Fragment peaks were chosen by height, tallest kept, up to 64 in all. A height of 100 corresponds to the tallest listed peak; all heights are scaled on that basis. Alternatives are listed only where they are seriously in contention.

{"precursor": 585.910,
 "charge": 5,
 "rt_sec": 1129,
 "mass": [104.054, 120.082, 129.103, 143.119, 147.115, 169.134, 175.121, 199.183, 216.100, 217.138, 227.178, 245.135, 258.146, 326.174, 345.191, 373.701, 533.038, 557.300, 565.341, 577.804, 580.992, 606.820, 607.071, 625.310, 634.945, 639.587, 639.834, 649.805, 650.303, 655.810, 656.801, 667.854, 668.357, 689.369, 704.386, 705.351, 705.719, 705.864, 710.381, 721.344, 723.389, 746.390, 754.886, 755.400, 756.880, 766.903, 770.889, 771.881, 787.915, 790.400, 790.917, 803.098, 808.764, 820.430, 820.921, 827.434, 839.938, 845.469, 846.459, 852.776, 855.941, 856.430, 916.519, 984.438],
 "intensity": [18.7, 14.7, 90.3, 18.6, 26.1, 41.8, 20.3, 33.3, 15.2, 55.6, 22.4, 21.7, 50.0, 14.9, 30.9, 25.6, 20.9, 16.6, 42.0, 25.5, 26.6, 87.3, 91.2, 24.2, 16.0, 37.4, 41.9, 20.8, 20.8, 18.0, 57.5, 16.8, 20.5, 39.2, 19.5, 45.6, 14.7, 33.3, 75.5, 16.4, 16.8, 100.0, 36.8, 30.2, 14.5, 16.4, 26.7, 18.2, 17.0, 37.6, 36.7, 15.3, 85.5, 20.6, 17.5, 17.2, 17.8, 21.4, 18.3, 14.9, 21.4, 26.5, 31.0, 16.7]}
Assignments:
y1	147.115
y6	689.369
y6++	345.191
y7	746.390
y7++	373.701
y8	845.469
y20+++	704.386
y23+++	808.764
b3	258.146
y1-H2O	129.103
imm. M	104.054
Rank 1: SGIIMPDTAKEKPQEGEVVAVGPGKMEK 0.90
Chemical formula: C126H213N33O42S2; Calculated monoisotopic mass: 2924.4987 Da; Bond coverage: 7 of 27; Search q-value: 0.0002; Precursor neutral mass: 2924.514 Da; Residues the ladder does not order: S1-I3, I4-M5, P6-T8, A9-A20, P23-E27

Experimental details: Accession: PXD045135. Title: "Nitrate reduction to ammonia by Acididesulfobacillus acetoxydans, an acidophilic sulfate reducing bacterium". Source organism: Acididesulfobacillus acetoxydans. Conditions of this sample: strain: DSM 29876; material: cells; medium: anoxic basal medium with glycerol and yeast extract; time: mid-exponential phase; treatment: sulfate as electron acceptor (20 mM sulfate). The digesting enzyme was trypsin. The spectra come from Orbitrap Exploris 480, and fragmentation was by HCD.